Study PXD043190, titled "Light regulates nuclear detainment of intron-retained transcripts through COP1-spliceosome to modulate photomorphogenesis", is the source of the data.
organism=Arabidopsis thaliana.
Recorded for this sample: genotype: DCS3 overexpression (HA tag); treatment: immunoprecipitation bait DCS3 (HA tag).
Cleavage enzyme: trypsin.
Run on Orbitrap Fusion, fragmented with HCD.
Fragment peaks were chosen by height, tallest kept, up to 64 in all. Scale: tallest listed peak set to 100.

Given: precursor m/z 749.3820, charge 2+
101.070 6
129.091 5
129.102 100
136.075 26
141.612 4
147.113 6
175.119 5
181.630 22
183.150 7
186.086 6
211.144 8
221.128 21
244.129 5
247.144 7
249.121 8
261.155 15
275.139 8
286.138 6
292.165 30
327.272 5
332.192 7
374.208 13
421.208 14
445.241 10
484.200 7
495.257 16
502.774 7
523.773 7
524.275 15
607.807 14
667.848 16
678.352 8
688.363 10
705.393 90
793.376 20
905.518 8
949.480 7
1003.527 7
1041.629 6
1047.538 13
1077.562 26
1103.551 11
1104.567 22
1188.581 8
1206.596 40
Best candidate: YKEGDTVPLYANK
Posterior probability: 99%
Mods: none | Elemental formula: C68H104N16O22 | Calculated mass: 1496.7511 Da | Mass error: -1.1 ppm | Intensity explained: 70% | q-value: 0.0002 | Neutral mass: 1496.749 Da
Identified fragments:
129.102  y1-H2O
705.393  y6
1206.596  y11
292.165  b2
136.075  imm(Y)
1077.562  y10
793.376  b7
667.848  y12²⁺
495.257  y4
261.155  y2
421.208  b3
374.208  internal PLY
445.241  internal PLYA
688.363  y6-NH3
1188.581  y11-H2O
275.139  b2-NH3
905.518  y8
211.144  internal PL
332.192  y3
183.150  internal PL-CO
147.113  y1
186.086  internal AN
244.129  y2-NH3